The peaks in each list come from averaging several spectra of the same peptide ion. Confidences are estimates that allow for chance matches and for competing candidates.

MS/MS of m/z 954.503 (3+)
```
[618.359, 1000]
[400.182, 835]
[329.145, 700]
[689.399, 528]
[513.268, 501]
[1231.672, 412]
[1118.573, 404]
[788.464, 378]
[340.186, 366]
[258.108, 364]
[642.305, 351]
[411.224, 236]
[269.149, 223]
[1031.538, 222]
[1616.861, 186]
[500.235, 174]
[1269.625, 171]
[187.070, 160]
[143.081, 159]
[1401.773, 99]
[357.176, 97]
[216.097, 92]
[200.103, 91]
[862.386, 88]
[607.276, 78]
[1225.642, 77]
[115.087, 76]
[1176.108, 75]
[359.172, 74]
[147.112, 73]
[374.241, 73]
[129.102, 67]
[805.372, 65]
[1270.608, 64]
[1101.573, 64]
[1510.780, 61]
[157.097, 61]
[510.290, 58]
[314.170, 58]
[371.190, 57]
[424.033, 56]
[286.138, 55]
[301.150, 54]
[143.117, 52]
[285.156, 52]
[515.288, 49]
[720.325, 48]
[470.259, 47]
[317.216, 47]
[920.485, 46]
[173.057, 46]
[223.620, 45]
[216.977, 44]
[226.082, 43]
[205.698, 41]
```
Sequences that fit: {"VGEALE[Carboxy]YGIVGINTGIISNEVAPFGGIK": "near certain"}
Matched intensity: 46%
Taxon: Escherichia coli
Annotation: a2 = 129.102 | y1 = 147.112 | b2 = 157.097 | internal-GEA = 258.108 | internal-GIN = 285.156 | b3 = 286.138 | internal-EAL = 314.170 | y3 = 317.216 | b4 = 357.176 | internal-PFGG = 359.172 | internal-GEAL = 371.190 | y4 = 374.241 | b5 = 470.259 | y6 = 618.359 | y7 = 689.399 | y8 = 788.464 | y10 = 1031.538 | y11-NH3 = 1101.573 | y11 = 1118.573 | y12 = 1231.672 | y14 = 1401.773 | y16 = 1616.861

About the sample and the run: Material from Escherichia coli was analysed. The fragments were produced by HCD.